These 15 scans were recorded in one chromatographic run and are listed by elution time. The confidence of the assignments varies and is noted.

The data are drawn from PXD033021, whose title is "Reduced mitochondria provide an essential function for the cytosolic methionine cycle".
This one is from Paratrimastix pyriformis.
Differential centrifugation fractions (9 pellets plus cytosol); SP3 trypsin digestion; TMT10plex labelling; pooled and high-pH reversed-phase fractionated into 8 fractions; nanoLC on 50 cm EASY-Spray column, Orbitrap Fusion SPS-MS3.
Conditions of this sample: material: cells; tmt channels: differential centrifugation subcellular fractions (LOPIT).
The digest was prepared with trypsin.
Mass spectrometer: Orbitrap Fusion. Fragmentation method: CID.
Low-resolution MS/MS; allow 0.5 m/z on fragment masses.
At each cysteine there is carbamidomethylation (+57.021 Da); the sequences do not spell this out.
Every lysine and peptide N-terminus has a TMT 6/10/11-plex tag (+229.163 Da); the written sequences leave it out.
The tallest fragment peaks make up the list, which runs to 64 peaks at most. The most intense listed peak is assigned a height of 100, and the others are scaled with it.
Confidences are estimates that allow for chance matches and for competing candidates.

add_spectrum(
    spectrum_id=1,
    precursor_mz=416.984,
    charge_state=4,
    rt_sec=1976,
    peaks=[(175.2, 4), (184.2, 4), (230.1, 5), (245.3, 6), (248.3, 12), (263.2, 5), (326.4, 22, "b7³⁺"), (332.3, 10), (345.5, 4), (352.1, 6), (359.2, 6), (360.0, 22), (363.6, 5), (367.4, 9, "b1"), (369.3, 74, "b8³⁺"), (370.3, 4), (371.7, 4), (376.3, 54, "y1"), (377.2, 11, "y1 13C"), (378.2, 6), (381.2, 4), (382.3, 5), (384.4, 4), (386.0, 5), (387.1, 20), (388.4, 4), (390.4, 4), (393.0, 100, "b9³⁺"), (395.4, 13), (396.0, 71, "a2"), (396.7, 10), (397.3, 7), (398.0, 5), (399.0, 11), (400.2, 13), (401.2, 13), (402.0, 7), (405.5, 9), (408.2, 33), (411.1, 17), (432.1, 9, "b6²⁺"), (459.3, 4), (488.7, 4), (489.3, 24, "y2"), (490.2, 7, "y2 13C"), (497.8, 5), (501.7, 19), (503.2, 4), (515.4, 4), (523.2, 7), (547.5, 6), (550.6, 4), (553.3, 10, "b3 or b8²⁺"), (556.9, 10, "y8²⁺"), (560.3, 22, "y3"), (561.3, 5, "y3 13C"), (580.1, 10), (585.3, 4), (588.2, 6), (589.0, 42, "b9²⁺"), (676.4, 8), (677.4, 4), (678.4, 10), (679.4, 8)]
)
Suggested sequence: HGEATHNEAIK
How sure: good
Calculated mass: 1663.9048 Da; Share of listed intensity explained: 54%; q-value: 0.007; Protein's organism: Paratrimastix pyriformis

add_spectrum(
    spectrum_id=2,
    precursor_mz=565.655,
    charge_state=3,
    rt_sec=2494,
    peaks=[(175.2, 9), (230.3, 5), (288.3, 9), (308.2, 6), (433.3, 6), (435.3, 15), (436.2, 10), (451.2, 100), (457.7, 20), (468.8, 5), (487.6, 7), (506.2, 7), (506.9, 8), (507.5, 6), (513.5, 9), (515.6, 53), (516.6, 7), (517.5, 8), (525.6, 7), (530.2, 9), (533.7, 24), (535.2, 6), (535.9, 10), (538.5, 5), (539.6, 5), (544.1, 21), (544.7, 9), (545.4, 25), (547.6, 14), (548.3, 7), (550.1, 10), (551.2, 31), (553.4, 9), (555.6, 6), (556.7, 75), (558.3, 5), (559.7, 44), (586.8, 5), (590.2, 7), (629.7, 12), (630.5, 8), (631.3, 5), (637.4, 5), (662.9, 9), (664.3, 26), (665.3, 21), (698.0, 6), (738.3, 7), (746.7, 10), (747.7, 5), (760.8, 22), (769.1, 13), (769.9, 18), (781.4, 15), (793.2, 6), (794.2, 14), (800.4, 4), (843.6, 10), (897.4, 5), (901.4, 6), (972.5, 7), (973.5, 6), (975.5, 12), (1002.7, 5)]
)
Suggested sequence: no reliable match

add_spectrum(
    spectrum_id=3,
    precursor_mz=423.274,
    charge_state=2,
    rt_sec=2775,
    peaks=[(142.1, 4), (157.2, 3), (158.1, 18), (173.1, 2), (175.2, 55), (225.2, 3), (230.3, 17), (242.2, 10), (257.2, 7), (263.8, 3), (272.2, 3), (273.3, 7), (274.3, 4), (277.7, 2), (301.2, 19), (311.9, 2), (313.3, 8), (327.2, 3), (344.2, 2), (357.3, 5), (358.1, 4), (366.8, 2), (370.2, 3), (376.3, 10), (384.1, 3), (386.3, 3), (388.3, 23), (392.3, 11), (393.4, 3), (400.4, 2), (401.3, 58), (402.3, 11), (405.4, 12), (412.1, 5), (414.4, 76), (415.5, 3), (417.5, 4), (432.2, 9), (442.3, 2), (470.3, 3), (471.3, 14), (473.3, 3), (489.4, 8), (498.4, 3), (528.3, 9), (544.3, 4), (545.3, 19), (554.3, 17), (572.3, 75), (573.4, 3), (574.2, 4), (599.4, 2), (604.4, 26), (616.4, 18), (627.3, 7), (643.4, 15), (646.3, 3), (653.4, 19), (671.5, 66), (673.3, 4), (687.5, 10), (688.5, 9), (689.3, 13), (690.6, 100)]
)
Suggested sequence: unidentified

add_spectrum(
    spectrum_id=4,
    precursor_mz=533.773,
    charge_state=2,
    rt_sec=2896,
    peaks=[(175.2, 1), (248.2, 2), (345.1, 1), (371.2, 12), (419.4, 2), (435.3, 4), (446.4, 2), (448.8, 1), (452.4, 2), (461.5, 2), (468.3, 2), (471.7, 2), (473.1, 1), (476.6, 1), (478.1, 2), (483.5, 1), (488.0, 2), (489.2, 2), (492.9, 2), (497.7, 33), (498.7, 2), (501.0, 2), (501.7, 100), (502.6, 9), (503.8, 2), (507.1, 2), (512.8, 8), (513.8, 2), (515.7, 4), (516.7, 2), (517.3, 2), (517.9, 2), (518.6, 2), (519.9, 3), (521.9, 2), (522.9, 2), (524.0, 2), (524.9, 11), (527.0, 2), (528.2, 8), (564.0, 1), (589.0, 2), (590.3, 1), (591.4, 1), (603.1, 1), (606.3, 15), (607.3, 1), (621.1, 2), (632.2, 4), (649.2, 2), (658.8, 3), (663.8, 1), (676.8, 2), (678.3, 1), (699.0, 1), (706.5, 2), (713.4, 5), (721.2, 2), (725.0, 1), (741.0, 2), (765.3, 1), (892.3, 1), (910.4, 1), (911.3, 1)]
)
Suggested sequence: not identified

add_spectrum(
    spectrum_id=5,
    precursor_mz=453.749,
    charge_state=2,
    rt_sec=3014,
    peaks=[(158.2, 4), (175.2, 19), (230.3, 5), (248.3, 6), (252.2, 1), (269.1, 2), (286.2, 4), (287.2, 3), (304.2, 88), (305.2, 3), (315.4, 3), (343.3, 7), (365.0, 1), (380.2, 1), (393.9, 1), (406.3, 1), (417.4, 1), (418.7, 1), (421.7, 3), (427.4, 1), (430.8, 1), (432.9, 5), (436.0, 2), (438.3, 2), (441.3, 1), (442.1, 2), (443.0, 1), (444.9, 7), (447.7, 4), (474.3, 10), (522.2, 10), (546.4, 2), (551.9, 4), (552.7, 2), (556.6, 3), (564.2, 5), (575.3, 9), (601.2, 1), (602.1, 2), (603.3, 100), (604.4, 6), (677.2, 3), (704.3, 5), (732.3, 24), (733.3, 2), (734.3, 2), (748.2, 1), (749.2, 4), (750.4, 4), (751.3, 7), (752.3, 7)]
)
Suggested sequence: no peptide assigned

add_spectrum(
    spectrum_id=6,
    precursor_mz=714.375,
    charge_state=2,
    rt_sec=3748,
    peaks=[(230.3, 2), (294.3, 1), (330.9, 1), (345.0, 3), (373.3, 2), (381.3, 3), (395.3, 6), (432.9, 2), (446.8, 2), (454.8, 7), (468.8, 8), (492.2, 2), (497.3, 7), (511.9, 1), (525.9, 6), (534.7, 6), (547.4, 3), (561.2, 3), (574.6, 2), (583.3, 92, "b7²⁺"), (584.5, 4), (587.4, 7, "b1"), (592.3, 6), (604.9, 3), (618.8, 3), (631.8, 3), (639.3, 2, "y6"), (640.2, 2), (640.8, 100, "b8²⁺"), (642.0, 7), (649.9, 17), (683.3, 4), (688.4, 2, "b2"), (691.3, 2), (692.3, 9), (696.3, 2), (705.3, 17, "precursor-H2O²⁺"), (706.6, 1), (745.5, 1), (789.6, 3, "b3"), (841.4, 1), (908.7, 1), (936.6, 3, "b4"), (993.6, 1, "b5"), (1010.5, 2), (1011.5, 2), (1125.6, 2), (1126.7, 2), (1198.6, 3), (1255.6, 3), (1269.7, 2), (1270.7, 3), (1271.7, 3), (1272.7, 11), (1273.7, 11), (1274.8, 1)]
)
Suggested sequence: KTTFGGDDE
How sure: good
Calculated mass: 1426.7346 Da; Share of listed intensity explained: 56%; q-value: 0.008; Protein's organism: Paratrimastix pyriformis

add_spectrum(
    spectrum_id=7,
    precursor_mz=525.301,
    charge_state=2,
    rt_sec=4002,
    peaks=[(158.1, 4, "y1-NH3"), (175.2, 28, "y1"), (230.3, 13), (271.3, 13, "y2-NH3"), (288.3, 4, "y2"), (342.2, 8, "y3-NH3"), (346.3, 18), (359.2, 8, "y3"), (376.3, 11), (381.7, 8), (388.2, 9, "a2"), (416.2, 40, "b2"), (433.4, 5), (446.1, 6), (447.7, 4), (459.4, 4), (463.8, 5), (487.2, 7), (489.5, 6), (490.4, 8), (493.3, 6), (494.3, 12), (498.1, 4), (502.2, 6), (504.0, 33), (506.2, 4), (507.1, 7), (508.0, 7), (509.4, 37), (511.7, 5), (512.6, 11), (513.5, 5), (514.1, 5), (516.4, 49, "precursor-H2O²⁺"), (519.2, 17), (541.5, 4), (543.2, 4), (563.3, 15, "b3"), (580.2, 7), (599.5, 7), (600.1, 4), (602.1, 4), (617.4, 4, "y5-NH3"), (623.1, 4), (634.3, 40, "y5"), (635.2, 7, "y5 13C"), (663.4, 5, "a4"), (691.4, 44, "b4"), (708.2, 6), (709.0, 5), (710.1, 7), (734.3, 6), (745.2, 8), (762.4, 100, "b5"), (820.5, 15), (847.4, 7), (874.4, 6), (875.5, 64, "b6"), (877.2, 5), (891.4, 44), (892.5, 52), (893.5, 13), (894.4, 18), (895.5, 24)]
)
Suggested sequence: GEFQALR
How sure: fair

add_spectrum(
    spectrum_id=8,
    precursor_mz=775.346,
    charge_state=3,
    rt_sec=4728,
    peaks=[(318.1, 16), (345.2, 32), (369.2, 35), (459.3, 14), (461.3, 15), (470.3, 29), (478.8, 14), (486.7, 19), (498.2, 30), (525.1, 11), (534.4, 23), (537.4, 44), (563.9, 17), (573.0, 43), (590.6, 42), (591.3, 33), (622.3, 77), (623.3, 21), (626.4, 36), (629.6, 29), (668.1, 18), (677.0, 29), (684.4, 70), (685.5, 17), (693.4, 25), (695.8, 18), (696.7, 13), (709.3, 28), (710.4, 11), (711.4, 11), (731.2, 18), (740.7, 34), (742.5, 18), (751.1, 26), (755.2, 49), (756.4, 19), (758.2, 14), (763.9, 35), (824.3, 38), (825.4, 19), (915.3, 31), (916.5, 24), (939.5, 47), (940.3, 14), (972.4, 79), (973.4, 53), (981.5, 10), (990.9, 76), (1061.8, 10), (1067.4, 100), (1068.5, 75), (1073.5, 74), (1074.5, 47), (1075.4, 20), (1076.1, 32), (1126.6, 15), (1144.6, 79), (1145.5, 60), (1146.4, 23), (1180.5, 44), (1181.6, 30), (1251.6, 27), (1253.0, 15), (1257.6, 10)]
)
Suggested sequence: unassigned

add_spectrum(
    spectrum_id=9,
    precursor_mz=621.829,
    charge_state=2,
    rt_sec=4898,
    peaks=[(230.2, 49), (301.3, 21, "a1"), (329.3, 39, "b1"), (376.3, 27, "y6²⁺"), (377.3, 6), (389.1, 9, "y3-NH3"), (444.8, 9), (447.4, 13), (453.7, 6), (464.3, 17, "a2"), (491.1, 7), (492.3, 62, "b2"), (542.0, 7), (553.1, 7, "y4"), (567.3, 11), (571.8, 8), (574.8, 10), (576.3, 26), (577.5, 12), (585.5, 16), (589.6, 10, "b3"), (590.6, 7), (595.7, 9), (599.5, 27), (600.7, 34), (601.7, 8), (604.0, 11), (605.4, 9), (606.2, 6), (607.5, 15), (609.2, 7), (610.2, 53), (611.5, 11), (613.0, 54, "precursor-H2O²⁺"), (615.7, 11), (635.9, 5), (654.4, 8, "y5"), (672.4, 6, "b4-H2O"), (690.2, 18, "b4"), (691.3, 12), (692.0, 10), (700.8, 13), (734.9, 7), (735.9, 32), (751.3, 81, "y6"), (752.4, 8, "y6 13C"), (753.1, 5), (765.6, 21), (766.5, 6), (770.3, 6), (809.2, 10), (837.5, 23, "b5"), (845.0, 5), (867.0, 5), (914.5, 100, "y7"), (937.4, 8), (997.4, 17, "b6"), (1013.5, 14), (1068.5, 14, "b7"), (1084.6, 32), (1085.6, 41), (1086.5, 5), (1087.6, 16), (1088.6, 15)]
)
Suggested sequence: VYPTFCAR
How sure: good
Calculated mass: 1241.6430 Da; Share of listed intensity explained: 44%; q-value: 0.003; Protein's organism: Paratrimastix pyriformis

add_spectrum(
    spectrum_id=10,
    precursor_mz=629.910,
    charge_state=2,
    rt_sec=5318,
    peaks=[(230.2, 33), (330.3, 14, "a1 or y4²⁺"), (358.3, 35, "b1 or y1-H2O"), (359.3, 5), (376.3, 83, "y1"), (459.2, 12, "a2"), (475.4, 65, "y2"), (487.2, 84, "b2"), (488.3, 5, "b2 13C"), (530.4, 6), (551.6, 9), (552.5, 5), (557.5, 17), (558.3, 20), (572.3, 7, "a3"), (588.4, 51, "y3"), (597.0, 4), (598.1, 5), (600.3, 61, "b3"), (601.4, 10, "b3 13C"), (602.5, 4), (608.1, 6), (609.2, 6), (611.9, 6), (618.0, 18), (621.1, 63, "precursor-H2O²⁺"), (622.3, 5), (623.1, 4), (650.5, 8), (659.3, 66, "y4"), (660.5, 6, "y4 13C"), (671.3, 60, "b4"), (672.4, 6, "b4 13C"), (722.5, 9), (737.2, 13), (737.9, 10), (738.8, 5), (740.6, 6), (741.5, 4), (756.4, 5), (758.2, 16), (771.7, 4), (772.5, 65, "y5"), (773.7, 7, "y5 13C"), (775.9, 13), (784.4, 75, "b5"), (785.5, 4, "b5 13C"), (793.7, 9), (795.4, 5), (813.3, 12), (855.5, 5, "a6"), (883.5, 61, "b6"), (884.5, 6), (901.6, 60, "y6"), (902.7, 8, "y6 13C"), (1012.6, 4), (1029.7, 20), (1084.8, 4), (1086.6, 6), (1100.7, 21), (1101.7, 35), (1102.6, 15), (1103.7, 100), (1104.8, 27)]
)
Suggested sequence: QELALVK
How sure: good
Calculated mass: 1257.8062 Da; Share of listed intensity explained: 64%; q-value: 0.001; Protein's organism: Paratrimastix pyriformis

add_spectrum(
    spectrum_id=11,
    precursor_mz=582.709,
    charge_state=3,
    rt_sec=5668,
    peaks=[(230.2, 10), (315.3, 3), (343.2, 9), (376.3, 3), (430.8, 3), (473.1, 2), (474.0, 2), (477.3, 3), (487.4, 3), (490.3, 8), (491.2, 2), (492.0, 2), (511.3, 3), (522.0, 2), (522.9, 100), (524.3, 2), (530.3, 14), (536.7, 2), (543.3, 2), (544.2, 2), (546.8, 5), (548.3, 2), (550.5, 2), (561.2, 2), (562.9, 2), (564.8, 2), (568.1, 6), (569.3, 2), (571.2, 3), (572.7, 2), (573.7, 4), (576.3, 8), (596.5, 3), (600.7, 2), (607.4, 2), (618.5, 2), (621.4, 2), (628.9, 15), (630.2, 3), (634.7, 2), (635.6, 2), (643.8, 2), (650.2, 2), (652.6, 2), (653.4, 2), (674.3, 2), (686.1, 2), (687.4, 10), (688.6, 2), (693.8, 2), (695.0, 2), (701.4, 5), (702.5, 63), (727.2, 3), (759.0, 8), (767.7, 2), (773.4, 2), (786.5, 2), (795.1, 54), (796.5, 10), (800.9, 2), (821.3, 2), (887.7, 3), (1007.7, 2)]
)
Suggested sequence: unidentified

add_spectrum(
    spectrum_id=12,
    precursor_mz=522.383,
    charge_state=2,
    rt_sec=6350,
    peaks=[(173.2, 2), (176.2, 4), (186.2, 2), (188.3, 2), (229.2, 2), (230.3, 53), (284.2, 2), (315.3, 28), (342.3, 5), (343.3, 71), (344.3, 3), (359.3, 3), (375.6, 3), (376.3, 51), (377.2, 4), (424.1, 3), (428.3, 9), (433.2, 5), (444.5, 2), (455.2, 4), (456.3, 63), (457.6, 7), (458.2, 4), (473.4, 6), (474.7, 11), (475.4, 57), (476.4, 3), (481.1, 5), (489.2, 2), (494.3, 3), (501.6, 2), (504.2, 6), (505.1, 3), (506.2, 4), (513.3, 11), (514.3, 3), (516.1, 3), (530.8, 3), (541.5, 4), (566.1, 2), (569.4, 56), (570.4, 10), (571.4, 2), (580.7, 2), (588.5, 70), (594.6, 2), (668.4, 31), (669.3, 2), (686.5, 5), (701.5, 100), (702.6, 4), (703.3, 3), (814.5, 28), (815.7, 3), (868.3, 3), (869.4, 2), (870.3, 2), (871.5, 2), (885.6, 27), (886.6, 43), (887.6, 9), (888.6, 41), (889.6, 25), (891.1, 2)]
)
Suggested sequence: none found

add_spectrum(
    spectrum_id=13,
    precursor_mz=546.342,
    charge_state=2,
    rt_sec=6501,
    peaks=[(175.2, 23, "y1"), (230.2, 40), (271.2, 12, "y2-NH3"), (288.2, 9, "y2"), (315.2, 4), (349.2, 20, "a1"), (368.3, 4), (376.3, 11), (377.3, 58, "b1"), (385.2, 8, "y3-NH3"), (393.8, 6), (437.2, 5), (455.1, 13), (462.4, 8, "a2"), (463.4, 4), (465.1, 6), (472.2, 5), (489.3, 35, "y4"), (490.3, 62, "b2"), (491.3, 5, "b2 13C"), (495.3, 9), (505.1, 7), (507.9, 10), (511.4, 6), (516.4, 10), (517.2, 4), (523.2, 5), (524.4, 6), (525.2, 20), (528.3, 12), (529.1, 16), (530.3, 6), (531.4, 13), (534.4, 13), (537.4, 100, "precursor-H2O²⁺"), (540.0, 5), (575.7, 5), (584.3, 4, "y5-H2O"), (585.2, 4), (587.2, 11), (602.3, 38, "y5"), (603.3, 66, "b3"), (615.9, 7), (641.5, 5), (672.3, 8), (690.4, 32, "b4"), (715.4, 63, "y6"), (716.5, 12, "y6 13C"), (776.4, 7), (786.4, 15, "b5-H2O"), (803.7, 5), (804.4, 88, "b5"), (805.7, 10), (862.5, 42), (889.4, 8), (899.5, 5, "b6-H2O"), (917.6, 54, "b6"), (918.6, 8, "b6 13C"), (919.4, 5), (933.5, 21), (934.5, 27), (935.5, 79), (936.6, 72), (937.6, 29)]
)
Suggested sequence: FLLSNLR
How sure: good
Calculated mass: 1090.6702 Da; Share of listed intensity explained: 55%; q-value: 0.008; Protein's organism: Paratrimastix pyriformis

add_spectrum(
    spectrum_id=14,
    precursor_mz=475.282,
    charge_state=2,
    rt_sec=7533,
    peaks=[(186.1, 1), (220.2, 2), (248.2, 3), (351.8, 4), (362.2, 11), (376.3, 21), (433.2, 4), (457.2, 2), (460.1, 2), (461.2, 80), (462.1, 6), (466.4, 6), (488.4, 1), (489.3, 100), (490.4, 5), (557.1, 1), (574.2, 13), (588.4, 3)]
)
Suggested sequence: none found

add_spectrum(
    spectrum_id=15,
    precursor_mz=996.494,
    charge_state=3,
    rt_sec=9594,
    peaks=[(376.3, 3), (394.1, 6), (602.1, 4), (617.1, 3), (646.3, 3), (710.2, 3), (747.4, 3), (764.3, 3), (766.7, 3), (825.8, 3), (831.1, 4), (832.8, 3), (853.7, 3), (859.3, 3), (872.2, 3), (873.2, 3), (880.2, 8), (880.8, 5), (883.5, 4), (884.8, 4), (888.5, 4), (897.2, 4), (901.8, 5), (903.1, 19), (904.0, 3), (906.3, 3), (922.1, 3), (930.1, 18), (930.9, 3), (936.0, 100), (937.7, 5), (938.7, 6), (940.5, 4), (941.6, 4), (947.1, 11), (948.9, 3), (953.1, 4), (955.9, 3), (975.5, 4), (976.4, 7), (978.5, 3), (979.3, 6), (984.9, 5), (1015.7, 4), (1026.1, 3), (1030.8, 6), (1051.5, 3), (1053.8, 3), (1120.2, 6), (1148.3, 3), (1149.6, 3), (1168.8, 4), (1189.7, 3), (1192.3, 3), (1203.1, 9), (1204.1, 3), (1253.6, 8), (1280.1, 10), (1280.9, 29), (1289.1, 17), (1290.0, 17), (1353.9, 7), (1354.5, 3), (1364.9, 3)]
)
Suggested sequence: no reliable match